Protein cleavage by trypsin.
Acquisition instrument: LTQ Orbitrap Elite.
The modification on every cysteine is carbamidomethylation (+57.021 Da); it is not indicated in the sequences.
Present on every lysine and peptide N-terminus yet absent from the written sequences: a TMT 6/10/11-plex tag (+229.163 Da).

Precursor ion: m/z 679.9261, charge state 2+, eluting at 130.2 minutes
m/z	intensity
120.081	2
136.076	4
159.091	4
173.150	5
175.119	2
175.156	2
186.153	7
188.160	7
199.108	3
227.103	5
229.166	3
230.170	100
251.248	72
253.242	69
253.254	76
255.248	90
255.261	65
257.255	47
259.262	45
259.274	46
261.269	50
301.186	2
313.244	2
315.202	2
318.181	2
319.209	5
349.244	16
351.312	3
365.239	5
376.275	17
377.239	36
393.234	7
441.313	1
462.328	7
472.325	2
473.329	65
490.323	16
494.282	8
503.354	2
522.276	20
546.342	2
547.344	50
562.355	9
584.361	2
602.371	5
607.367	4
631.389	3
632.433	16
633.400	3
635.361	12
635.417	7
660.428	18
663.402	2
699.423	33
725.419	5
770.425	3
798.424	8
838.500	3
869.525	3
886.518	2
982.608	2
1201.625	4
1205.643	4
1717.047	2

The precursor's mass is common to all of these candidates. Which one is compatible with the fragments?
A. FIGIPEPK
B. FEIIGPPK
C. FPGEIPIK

Final answer: A, FIGIPEPK.

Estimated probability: 99%
Labelled peaks: 376.275 = y1 +K, 473.329 = y2 +P, 602.371 = y3 +E, 699.423 = y4 +P, 869.525 = y6 +GI, 982.608 = y7 +I, 377.239 = b1 +F, 490.323 = b2 +I, 547.344 = b3 +G, 660.428 = b4 +I, 886.518 = b6 +PE, 584.361 = y3-H2O, 349.244 = a1, 462.328 = a2, 632.433 = a4, 120.081 = Imm-F, 230.170 = intact tag